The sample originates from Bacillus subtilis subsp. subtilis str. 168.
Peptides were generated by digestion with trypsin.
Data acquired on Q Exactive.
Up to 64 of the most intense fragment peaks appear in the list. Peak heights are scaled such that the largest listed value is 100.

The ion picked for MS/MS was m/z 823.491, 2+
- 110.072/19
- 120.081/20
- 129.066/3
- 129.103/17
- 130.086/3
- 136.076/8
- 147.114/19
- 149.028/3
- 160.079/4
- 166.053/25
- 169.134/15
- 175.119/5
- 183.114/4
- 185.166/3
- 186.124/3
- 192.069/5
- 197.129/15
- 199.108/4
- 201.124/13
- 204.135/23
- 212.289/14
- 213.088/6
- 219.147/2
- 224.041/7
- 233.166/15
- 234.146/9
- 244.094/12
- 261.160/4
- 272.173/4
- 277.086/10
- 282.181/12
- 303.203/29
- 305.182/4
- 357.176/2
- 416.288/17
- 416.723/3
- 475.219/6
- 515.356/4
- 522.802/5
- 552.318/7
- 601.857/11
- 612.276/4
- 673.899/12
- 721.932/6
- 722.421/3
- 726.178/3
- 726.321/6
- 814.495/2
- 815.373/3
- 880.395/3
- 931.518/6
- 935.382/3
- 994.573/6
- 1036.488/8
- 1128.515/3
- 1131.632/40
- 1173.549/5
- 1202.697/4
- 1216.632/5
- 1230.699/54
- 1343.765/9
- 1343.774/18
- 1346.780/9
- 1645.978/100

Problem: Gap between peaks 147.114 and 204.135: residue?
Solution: Difference 57.021, in line with glycine (G) (residue mass 57.021).

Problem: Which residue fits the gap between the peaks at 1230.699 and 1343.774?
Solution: Observed difference: 113.075. Matching residue: leucine or isoleucine (L/I). Residue mass: 113.084.

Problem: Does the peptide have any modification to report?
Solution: No, there is none to report.

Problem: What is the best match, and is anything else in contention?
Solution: ISVPVNRVEHVIVGK (99%)

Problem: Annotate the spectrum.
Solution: 110.072 (imm H); 129.103 (y1-H2O); 130.086 (y1-NH3); 147.114 (y1); 169.134 (int VP-CO); 183.114 (b2-H2O); 186.124 (y2-H2O); 197.129 (int VP); 201.124 (b2); 204.135 (y2); 282.181 (b3-H2O); 303.203 (y3); 416.288 (y4); 515.356 (y5); 673.899 (y12^2); 721.932 (b13^2); 814.495 (parent-H2O^2); 994.573 (b9); 1131.632 (b10); 1202.697 (a11); 1230.699 (b11); 1343.774 (b12); 1346.780 (y12); 1645.978 (parent)

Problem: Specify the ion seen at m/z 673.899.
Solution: The peak at m/z 673.899 belongs to y12^2, i.e. the last 12 residues (PVNRVEHVIVGK), charge 2+.

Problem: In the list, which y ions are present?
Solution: y1, y2, y3, y4, y5 and y12.

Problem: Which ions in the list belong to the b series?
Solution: b2, b9, b10, b11, b12 and b13.